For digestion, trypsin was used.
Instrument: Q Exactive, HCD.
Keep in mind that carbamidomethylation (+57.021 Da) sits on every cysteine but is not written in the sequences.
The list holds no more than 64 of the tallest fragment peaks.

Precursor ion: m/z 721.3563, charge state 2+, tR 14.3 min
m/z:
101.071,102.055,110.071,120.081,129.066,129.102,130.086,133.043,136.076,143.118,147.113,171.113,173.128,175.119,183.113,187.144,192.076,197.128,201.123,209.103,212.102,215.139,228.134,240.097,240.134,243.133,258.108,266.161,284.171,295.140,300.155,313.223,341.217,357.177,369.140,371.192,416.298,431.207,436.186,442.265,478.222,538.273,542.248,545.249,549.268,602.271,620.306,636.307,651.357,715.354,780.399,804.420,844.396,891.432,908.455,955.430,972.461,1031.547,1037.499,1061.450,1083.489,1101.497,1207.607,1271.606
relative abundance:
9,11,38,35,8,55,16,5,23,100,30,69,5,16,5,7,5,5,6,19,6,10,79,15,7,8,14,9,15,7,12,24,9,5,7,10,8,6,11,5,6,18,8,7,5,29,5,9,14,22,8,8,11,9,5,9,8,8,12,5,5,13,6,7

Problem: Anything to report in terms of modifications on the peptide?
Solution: Yes. Modification(s): oxidation on M11.

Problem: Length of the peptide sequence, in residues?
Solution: Residues: 13.

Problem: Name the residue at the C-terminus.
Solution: Lysine (K)

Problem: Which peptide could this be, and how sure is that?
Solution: AVGLEQELGNM(ox)HK - 90%

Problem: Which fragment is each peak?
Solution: 101.071 -> imm(Q), 102.055 -> imm(E), 110.071 -> imm(H), 129.102 -> y1-H2O, 130.086 -> y1-NH3, 143.118 -> a2, 147.113 -> y1, 171.113 -> b2, 215.139 -> int LE-CO, 228.134 -> b3, 240.097 -> int EQ-H2O, 243.133 -> int LE, 258.108 -> int EQ, 266.161 -> y2-H2O, 284.171 -> y2, 300.155 -> int GLE, 313.223 -> a4, 341.217 -> b4, 371.192 -> int LEQ, 431.207 -> y3, 478.222 -> y8-NH3++, 538.273 -> y5-CH4SO, 542.248 -> y9-H2O++, 545.249 -> y4, 602.271 -> y5, 636.307 -> y11++, 651.357 -> y6-CH4SO, 715.354 -> y6, 780.399 -> y7-CH4SO, 844.396 -> y7, 908.455 -> y8-CH4SO, 955.430 -> y8-NH3, 972.461 -> y8, 1037.499 -> y9-CH4SO, 1083.489 -> y9-H2O, 1101.497 -> y9, 1207.607 -> y11-CH4SO, 1271.606 -> y11

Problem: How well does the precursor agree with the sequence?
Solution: From the calculated m/z, 721.3588, an error of -3.5 ppm follows.

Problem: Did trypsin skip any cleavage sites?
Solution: No site was missed.